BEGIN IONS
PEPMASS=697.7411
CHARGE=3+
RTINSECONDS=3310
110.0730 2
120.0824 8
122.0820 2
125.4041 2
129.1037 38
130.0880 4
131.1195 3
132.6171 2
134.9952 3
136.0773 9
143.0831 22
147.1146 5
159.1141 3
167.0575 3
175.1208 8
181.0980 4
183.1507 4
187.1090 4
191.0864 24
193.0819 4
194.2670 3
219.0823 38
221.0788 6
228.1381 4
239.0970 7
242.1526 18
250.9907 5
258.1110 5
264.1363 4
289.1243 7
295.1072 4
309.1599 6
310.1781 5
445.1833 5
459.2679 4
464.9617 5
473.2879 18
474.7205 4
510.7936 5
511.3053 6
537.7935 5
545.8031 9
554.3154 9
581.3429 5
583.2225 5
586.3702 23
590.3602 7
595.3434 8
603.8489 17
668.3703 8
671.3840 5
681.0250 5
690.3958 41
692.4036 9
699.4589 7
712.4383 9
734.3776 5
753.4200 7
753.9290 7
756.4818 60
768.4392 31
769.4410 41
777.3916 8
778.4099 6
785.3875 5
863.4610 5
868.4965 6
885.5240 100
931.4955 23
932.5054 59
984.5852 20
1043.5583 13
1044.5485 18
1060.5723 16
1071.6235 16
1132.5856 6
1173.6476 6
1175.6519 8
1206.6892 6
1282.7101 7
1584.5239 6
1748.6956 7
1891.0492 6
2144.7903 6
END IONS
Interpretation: KVLKDQPPNSVEGLLNALR - almost certain, 99%
PTMs: none
Chemical formula: C92H159N27O28
Monoisotopic mass: 2090.1848 Da
Mass error: +8.0 ppm
Share of listed intensity explained: 46%
Taxon: Homo sapiens
Residues the ladder does not order: K1-V2, L3-Q6, P8-N9, N16-L18
Marked peaks:
159.1141: SV-28 internal
175.1208: y1
187.1090: SV internal
309.1599: PPN internal
473.2879: y4
510.7936: b9^2+
545.8031: b10-17^2+
554.3154: b10^2+
586.3702: y5
595.3434: b11-17^2+
603.8489: b11^2+
668.3703: b12^2+
690.3958: y13^2+
699.4589: y6
712.4383: b6
753.4200: b14^2+
756.4818: y7
868.4965: y8-17
885.5240: y8
932.5054: y17^2+
984.5852: y9
1071.6235: y10
1206.6892: b11
1282.7101: y12

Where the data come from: Biological source: Homo sapiens. Fragmentation mode: HCD.